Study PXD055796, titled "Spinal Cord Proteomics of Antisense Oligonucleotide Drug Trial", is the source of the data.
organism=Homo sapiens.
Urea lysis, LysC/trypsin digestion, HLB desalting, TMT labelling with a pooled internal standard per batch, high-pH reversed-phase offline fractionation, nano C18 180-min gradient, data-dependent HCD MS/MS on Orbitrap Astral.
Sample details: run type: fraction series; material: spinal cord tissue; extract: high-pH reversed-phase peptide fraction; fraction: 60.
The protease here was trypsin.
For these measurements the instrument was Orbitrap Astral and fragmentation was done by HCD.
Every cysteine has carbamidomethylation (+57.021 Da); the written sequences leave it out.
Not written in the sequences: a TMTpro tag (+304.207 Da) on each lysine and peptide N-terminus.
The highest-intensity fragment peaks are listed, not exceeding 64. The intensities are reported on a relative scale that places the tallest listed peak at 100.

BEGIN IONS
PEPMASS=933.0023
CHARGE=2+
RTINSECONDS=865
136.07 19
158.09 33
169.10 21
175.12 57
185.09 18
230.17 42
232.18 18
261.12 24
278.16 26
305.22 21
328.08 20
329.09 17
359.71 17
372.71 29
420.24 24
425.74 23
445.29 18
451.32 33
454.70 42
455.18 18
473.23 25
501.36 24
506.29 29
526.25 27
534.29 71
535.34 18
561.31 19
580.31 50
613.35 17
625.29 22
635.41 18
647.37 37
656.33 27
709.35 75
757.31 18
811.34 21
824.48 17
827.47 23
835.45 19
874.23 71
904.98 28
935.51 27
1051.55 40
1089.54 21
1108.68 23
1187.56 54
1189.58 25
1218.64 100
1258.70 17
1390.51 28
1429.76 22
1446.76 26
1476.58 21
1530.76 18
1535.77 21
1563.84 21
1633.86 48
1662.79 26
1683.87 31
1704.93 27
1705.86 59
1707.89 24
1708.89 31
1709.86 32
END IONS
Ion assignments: 175.12 -> y1 +R; 580.31 -> y4 +YLE; 709.35 -> y5 +E; 1218.64 -> y10; 420.24 -> b1 +D; 534.29 -> b2 +N; 647.37 -> b3 +I; 158.09 -> y1-NH3; 506.29 -> a2; 136.07 -> imm(Y); 305.22 -> whole tag
Matches: {"DNIPALVEEYLER": "99%"}
Modifications: only the fixed ones
Chemical formula: C77[13C]7H134N18[15N]2O27
Monoisotopic mass: 1863.9903 Da
Backbone bonds with an ion: 6 of 12
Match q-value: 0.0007
Source protein: Activating signal cointegrator 1 complex subunit 2 (ASCC2, Q9H1I8)
Precursor neutral mass: 1863.990 Da
Stretches of unproven order: P4-E8, Y10-E12